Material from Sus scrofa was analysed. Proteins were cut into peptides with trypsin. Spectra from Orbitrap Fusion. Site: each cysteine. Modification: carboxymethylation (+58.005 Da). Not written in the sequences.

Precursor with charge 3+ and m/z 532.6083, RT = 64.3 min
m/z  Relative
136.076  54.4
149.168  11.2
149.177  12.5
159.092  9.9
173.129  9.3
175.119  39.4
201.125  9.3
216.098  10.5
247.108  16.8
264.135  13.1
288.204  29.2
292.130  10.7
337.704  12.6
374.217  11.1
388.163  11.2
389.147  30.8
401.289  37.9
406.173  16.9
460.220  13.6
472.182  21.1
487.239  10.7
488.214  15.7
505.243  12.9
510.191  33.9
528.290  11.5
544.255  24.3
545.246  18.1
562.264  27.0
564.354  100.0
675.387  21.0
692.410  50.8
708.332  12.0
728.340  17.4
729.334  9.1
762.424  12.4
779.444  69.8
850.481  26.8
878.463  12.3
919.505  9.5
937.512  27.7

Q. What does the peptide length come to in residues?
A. It has 14 residues.

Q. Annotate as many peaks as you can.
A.
- y(1) +R, 175.119
- y(2) +L, 288.204
- y(3) +L, 401.289
- y(4) +Y, 564.354
- y(5) +Q, 692.410
- y(6) +S, 779.444
- y(7) +A, 850.481
- y(8) +S, 937.512
- b(2) +QY, 292.130
- b(3) +N, 406.173
- b(4) +V, 505.243
- b(5) +G, 562.264
- y(5)-NH3, 675.387
- y(6)-NH3, 762.424
- y(8)-H2O, 919.505
- b(3)-H2O, 388.163
- b(3)-NH3, 389.147
- b(4)-NH3, 488.214
- b(5)-H2O, 544.255
- b(7)-H2O, 728.340
- a(2), 264.135
- internal SQ, 216.098
- Y immonium, 136.076

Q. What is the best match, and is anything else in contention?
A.
- QYNVGPSASQYLLR [near certain, 99%]

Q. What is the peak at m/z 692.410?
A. At m/z 692.410 the ion is y(5), which denotes the last 5 residues (QYLLR), charge 1+.

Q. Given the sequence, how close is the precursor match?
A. Since the calculated m/z is 532.6107, the error works out to -4.6 ppm.

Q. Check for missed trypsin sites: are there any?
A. None were missed.

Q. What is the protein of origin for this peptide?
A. Fibronectin (FN1, A0A8D1VDG8), residues 1042 to 1055 (shared; other genes: 9).